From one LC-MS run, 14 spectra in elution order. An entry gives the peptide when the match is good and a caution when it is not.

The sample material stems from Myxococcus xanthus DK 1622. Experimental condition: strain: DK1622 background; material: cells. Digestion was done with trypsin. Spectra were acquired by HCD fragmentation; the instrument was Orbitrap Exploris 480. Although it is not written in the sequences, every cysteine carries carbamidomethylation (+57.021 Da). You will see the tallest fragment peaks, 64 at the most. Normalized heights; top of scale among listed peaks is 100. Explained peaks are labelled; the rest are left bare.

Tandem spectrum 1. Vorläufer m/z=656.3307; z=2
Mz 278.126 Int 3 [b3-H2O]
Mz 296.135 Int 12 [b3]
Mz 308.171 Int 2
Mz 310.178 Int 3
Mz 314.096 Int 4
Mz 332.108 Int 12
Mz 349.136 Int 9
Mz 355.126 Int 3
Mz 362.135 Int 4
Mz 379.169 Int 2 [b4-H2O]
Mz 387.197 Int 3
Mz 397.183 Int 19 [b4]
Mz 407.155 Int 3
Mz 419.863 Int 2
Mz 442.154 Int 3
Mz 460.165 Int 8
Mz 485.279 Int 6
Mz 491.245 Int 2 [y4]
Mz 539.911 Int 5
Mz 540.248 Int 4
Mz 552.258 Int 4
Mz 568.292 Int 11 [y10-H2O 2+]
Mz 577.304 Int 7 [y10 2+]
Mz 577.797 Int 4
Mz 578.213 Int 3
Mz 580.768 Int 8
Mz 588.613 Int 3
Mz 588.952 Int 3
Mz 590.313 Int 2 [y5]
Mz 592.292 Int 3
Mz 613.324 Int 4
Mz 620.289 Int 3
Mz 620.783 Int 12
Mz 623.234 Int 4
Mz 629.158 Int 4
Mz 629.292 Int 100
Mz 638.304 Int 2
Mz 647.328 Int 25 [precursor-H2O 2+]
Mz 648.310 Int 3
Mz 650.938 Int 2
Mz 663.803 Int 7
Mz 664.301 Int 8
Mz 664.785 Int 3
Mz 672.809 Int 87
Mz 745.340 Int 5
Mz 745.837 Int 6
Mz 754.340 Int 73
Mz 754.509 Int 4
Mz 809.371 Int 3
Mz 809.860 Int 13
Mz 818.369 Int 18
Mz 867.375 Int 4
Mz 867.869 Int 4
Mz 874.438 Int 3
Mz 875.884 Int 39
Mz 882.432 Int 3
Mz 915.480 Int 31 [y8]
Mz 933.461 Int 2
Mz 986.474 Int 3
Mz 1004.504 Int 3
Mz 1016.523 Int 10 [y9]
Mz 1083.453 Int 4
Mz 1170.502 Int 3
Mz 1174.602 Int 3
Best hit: SAHTPEVVEQSK
Assignment confidence: likely
Next best: none in contention

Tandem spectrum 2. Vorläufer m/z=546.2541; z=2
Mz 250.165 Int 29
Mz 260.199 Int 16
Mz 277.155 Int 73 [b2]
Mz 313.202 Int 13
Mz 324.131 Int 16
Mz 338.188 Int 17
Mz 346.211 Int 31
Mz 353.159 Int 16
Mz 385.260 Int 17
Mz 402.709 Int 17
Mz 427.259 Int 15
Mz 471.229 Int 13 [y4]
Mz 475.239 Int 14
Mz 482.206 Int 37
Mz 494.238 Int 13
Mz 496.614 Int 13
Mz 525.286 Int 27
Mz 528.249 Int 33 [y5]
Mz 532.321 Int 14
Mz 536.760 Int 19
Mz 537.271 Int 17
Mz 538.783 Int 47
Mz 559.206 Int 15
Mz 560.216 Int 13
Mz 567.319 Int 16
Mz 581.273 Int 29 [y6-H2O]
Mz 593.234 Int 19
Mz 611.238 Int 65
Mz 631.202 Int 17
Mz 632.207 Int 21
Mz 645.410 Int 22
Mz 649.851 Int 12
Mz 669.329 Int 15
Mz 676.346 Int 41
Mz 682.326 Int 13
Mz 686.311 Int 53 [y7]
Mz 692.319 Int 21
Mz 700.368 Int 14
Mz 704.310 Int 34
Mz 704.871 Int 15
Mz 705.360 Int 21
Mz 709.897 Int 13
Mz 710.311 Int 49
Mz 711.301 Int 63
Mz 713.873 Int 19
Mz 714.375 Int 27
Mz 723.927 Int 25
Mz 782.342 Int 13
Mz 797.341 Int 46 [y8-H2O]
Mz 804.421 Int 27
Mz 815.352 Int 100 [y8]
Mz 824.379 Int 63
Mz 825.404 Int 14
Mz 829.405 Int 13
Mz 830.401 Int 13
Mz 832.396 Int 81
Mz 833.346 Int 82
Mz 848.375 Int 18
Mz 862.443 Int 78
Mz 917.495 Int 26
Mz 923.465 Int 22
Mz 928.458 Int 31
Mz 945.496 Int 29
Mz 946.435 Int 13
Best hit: YLESAGHEVS
Assignment confidence: likely
Next best: none in contention

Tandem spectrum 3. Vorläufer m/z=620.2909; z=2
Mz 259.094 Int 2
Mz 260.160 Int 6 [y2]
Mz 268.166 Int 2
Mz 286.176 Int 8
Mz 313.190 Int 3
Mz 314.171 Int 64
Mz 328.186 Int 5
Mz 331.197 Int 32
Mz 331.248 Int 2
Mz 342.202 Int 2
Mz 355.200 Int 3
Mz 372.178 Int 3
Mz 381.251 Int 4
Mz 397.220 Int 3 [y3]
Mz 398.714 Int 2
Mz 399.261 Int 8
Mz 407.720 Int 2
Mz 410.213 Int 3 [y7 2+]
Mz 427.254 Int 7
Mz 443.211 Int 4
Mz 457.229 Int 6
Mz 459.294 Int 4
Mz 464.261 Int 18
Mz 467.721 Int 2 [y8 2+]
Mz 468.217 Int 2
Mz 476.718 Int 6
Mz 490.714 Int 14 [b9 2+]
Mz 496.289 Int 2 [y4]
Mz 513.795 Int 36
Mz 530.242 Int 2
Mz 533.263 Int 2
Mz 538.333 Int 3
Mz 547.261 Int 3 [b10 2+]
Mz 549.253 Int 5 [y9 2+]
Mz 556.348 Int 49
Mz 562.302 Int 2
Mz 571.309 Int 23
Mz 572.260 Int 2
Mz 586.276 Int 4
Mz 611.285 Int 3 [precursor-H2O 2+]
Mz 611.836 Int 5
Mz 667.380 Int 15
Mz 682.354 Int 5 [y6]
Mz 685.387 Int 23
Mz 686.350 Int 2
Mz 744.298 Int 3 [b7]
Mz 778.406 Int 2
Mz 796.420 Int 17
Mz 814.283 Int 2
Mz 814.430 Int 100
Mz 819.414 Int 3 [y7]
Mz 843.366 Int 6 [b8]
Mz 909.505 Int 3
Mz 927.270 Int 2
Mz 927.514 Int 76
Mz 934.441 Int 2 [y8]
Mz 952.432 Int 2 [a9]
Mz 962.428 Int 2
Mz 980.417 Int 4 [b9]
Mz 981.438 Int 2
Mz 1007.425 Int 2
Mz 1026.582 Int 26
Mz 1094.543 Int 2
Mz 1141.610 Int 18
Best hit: AAYDHGEVHLQ
Assignment confidence: probable
Next best: none in contention
PTMs: none
Order not shown by the fragments: G6-E7

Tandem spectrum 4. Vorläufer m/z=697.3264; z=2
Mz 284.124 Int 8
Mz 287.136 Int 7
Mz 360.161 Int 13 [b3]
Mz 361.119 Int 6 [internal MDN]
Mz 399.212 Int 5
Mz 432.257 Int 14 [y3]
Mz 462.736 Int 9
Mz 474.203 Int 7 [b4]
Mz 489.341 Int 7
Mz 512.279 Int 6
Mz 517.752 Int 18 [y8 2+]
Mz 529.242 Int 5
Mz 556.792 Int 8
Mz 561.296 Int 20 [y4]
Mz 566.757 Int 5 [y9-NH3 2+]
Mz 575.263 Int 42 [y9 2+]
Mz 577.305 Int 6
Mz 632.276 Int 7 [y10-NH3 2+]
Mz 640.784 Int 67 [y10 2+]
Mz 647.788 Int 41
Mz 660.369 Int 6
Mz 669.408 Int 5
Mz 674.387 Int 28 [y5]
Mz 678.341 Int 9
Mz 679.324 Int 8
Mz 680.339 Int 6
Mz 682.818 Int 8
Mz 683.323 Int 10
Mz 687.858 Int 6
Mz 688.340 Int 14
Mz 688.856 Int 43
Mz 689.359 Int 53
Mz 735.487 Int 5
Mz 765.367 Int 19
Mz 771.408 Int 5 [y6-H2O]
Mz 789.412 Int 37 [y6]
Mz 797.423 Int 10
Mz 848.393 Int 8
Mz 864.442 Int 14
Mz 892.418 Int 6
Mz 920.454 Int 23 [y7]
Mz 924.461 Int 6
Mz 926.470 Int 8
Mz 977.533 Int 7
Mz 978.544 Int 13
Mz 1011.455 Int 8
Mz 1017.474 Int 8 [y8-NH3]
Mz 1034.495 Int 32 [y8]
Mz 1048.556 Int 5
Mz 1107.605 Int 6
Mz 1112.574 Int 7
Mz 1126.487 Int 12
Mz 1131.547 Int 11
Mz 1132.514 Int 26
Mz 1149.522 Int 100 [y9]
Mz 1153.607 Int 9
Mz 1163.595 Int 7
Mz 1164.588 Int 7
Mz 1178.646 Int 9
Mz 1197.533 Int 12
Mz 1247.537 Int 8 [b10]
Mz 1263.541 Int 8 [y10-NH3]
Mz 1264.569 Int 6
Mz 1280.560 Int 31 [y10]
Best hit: IMDNMDLEREK
Assignment confidence: confident
Next best: none in contention
PTMs: none
Order not shown by the fragments: R9-E10

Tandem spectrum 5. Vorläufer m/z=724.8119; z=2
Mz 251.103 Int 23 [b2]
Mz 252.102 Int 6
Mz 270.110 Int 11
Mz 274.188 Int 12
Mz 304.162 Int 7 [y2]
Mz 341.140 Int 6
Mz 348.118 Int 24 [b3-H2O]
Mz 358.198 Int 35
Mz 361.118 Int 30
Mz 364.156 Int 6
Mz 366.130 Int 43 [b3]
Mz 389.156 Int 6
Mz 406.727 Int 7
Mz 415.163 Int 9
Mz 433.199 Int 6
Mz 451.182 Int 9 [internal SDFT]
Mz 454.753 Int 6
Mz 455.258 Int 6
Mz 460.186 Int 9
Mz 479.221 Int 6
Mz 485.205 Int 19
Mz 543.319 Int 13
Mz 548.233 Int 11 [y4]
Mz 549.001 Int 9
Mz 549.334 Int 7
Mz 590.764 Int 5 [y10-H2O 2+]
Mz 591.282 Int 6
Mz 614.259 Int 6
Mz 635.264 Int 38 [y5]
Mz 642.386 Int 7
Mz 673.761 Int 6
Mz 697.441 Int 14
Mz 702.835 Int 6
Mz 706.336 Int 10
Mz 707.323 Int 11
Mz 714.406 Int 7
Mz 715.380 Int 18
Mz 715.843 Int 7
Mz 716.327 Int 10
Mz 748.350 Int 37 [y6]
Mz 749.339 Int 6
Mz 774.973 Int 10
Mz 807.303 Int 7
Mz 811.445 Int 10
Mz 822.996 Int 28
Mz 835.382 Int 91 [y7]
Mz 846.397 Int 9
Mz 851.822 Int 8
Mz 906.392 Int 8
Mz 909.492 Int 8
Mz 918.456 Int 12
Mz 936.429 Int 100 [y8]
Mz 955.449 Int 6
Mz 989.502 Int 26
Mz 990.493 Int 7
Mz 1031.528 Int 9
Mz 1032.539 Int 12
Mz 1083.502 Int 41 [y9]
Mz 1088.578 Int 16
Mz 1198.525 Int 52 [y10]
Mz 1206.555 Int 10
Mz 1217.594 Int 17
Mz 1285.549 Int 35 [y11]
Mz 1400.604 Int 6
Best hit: YSDFTSLSDEER
Assignment confidence: confident
Next best: none in contention
PTMs: none
Order not shown by the fragments: D9-E10, E11-R12

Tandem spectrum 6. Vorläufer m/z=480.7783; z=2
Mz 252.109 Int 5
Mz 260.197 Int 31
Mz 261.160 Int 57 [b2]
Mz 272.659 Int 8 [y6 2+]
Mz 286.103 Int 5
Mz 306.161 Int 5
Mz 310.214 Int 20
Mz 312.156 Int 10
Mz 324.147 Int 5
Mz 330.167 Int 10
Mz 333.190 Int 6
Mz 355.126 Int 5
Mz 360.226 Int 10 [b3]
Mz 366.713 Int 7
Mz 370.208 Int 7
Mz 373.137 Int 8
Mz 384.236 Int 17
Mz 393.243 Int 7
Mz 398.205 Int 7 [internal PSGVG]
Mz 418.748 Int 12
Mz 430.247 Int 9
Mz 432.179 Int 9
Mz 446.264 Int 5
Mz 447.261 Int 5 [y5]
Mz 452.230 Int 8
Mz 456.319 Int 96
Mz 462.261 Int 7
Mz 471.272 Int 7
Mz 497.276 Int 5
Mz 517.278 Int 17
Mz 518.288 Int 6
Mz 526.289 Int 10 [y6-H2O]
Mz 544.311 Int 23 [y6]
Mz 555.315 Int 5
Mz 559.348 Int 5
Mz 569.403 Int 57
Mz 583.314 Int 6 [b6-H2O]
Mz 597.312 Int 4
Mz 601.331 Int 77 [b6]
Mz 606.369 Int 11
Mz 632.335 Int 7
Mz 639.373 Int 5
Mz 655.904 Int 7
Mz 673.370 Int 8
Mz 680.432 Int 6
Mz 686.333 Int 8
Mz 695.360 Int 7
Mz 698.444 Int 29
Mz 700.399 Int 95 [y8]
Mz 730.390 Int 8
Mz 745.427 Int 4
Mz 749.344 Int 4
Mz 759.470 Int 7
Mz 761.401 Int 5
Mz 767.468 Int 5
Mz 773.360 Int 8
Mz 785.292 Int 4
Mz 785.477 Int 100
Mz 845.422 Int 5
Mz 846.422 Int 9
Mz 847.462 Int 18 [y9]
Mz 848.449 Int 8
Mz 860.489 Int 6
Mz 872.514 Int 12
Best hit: LFVGPSGVGK
Assignment confidence: probable
Next best: none in contention
PTMs: none
Order not shown by the fragments: G7-K10

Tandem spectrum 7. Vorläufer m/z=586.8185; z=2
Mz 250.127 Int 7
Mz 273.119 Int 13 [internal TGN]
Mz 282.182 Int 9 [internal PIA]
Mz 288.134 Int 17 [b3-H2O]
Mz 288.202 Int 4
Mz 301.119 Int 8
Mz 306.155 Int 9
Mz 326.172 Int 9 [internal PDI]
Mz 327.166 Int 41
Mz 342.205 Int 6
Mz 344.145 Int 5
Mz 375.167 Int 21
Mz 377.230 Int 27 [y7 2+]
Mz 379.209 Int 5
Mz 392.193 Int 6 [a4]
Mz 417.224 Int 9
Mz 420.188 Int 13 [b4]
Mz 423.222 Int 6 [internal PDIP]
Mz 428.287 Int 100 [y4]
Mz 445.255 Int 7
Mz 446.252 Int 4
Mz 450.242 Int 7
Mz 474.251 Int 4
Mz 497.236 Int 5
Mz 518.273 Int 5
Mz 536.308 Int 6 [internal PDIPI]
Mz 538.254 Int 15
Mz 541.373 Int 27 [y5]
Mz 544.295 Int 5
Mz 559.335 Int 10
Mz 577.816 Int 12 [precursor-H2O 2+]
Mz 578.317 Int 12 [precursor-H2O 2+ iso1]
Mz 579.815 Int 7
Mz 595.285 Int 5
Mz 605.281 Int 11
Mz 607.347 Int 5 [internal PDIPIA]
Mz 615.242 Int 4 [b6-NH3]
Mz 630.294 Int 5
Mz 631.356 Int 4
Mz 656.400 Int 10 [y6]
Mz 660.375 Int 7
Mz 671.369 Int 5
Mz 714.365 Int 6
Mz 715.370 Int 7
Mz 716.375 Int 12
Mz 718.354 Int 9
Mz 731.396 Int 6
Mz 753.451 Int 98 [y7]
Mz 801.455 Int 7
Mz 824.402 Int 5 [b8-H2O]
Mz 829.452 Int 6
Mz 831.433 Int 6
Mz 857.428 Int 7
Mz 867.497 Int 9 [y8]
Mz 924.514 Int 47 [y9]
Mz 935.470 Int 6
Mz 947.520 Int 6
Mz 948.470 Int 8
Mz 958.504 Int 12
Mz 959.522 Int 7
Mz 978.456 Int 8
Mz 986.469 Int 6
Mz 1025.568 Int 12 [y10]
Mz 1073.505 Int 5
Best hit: FTGNPDIPIAK
Assignment confidence: confident
Next best: none in contention
PTMs: none
Order not shown by the fragments: P8-K11

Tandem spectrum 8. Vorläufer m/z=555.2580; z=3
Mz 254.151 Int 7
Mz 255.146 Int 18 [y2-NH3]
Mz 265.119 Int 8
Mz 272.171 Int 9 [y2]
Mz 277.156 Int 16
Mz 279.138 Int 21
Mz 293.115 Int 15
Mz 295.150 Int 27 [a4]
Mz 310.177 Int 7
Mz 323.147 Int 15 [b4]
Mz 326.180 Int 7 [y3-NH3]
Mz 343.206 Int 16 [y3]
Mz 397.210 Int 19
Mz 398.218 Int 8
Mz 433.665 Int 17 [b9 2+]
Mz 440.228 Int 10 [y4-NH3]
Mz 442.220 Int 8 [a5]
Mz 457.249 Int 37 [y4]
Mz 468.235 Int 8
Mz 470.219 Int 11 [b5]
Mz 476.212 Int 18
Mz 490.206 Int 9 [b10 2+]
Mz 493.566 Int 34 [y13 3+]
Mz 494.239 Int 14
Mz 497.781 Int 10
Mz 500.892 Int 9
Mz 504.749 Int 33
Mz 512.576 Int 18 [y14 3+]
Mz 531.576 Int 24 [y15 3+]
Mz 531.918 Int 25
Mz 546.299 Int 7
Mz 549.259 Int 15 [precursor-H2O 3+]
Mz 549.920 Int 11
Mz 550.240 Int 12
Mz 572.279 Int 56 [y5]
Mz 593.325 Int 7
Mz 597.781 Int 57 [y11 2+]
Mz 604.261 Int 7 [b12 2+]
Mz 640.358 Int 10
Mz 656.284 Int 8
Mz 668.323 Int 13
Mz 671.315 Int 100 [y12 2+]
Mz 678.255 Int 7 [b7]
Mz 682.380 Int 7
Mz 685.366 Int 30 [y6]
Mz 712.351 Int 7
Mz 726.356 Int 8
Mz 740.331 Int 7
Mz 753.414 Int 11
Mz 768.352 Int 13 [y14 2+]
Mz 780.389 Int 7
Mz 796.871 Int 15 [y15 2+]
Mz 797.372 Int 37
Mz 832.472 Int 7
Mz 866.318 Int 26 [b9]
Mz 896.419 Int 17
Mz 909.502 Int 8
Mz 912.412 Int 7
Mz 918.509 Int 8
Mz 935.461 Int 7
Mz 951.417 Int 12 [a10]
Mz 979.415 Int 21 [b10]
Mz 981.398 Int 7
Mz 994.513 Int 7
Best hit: AGGHFGEMGLIDNAPR with a sodium ion in place of a proton (+21.982 Da) (unlocalised)
Assignment confidence: probable
Next best: none in contention

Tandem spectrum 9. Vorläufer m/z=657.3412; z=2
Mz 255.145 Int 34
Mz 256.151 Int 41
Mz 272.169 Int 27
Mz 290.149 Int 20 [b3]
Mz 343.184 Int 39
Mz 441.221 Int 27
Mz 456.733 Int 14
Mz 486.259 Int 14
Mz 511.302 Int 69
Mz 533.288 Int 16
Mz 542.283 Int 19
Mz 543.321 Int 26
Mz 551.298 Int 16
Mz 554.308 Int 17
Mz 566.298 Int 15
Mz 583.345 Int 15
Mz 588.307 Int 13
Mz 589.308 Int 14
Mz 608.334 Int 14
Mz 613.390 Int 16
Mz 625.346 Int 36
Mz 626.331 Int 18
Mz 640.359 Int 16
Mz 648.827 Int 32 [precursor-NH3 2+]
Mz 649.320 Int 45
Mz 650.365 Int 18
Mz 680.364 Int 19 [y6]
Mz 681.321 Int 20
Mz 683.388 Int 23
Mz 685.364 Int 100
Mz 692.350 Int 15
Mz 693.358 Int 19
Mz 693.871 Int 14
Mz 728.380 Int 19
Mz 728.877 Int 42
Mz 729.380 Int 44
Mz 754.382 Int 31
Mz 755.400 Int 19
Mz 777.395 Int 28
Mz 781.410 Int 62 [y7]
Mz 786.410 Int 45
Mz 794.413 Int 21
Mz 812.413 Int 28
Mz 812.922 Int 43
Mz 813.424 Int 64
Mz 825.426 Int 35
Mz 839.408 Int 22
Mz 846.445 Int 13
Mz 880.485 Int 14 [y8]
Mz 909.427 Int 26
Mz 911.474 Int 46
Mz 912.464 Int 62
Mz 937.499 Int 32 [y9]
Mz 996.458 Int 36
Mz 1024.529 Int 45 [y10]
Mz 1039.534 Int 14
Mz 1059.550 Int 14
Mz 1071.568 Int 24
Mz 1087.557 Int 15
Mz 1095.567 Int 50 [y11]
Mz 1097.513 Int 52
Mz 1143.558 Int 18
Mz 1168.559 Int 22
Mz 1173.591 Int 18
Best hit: FAASGVTTGDFLK
Assignment confidence: probable
Next best: none in contention
PTMs: none
Order not shown by the fragments: F1-A2, T8-K13

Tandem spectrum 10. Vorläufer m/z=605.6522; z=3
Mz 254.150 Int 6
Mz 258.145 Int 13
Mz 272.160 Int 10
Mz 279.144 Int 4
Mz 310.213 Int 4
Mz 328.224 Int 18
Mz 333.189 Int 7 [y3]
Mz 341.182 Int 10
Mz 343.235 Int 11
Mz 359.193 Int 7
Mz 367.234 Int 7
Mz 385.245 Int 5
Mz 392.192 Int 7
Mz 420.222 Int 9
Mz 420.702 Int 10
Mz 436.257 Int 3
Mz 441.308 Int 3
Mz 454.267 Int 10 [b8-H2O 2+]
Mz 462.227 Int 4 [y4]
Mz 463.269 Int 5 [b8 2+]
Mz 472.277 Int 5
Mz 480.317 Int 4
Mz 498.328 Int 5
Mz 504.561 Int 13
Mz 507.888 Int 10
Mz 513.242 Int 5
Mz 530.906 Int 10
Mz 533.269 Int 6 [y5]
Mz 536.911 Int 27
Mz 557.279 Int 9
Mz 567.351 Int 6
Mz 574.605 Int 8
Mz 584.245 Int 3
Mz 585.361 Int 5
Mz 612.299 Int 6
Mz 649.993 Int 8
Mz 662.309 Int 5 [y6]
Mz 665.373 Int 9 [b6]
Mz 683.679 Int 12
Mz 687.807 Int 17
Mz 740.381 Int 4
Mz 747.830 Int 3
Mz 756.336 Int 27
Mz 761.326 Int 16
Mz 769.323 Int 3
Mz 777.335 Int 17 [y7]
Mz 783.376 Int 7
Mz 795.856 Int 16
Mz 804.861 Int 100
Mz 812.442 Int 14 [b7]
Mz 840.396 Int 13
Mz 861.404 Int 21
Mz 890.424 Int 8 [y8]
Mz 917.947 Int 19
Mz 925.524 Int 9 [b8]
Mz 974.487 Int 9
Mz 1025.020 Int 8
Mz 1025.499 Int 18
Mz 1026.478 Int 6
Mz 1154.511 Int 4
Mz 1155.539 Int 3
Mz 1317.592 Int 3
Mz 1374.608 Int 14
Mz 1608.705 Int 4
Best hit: RPQSPVFLLDEAESAR
Assignment confidence: probable
Next best: none in contention
PTMs: none
Order not shown by the fragments: R1-V6, S14-R16

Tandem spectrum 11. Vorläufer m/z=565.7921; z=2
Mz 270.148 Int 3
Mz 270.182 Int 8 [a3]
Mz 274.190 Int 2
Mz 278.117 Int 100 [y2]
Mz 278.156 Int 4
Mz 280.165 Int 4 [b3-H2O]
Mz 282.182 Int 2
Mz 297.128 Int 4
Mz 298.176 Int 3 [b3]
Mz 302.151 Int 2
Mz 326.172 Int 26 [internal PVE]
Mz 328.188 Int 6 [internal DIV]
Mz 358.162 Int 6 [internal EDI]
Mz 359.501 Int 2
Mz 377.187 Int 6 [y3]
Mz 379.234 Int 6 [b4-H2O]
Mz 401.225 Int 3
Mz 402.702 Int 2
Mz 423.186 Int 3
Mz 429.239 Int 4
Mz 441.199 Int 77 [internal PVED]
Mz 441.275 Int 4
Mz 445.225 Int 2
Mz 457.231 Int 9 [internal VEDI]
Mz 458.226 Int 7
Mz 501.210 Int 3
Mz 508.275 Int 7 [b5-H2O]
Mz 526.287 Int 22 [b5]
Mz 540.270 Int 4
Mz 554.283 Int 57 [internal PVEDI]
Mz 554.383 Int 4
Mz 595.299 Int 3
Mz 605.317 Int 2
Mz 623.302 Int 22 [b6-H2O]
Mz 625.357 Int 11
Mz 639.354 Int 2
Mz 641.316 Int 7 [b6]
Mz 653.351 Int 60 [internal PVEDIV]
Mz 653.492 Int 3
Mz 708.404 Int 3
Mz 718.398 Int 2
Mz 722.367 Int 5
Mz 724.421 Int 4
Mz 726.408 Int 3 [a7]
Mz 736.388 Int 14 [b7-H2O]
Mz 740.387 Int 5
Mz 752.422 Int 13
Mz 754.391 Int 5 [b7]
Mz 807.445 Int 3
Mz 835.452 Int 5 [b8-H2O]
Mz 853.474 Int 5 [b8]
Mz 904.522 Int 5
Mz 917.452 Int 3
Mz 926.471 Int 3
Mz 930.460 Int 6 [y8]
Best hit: SLPVEDIVVC
Assignment confidence: confident
Next best: none in contention
PTMs: only the fixed ones
Order not shown by the fragments: S1-L2, V4-E5, V9-C10

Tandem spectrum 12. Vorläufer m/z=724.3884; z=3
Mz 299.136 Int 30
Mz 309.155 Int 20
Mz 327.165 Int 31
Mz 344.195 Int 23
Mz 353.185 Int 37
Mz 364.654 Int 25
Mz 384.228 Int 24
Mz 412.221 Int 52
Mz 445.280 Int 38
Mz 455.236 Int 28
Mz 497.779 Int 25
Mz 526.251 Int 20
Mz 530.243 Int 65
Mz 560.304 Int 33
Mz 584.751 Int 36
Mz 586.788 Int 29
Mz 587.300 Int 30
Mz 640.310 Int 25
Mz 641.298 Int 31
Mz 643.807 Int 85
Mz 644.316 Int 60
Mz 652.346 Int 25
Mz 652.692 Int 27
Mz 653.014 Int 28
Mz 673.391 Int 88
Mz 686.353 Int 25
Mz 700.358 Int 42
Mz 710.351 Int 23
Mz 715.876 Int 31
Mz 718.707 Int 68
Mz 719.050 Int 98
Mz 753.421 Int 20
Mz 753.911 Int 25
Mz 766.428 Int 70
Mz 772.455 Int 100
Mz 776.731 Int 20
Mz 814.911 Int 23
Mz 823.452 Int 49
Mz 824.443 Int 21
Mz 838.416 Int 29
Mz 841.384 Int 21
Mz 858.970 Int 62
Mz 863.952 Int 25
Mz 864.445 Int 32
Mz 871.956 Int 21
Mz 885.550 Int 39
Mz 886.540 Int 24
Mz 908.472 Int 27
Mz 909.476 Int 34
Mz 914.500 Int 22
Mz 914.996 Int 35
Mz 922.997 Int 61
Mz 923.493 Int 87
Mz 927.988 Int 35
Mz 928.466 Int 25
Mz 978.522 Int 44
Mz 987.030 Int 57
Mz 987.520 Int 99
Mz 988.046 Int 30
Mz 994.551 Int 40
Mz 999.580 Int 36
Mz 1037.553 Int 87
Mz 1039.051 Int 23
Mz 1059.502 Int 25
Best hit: no reliable match

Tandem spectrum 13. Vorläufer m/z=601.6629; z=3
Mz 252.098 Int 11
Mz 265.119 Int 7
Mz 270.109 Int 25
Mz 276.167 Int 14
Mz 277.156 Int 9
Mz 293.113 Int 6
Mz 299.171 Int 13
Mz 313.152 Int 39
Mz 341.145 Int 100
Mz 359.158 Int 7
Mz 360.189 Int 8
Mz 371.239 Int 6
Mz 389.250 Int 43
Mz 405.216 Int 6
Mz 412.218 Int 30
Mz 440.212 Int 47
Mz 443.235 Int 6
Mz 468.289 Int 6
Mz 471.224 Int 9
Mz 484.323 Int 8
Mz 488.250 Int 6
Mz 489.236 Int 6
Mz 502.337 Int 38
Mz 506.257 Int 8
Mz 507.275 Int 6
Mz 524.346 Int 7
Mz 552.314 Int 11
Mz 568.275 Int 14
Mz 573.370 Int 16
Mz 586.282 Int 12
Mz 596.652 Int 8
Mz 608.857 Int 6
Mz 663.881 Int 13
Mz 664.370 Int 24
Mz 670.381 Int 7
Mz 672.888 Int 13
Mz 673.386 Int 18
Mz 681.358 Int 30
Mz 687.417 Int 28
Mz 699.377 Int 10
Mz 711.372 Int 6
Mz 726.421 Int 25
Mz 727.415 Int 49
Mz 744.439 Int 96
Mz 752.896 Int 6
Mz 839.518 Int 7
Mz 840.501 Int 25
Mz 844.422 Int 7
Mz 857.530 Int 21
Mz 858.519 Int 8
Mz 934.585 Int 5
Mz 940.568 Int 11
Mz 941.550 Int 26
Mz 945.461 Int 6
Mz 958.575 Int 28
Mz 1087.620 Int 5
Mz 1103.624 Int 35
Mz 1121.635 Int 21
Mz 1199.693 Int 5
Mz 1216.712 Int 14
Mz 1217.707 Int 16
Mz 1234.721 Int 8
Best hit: unassigned

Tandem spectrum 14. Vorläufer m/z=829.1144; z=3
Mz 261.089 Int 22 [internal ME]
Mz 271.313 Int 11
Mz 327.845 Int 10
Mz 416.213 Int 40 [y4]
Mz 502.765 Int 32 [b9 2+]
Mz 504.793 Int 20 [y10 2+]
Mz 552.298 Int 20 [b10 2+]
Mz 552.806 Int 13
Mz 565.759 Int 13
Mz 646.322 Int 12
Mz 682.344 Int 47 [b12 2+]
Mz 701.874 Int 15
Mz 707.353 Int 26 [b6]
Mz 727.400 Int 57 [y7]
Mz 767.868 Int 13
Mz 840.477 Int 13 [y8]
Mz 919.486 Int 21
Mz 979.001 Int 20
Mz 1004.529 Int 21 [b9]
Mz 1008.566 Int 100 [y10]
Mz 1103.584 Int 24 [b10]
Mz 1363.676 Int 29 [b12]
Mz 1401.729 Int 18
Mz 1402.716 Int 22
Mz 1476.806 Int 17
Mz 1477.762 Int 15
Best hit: LPEHMVPSLVMELPALPLTPN[Deamidated]GK selected as M+1
Assignment confidence: likely
Next best: none in contention